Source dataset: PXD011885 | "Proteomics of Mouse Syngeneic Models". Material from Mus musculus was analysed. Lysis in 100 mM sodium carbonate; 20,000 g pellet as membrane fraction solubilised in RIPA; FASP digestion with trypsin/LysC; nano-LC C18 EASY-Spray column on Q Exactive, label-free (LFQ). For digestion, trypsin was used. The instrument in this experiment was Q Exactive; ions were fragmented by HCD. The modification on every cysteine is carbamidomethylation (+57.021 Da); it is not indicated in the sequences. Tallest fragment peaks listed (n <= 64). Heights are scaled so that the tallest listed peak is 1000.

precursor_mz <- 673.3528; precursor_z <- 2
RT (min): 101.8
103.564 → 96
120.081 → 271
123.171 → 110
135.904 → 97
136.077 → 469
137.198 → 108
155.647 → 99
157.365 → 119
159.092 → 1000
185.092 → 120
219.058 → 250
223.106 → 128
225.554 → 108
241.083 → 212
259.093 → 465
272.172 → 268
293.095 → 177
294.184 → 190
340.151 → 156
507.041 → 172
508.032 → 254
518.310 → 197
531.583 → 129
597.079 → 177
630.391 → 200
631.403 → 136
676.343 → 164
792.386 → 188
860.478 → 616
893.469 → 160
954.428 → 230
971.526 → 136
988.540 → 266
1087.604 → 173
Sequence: EEVQWGVFVPR 99%
Monoisotopic mass: 1344.6826 Da; Share of listed intensity explained: 47%; Bond coverage: 5 of 10; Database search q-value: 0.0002; From protein: WD repeat-containing protein 75 (Wdr75, Q3U821); Protein positions: 626-636; Organism: Mus musculus
What each peak is: 159.092 is immonium W, 860.478 is y7, 259.093 is b2, 120.081 is immonium F, 272.172 is y2, 988.540 is y8, 241.083 is b2-H2O, 518.310 is y4, 1087.604 is y9, 340.151 is b3-H2O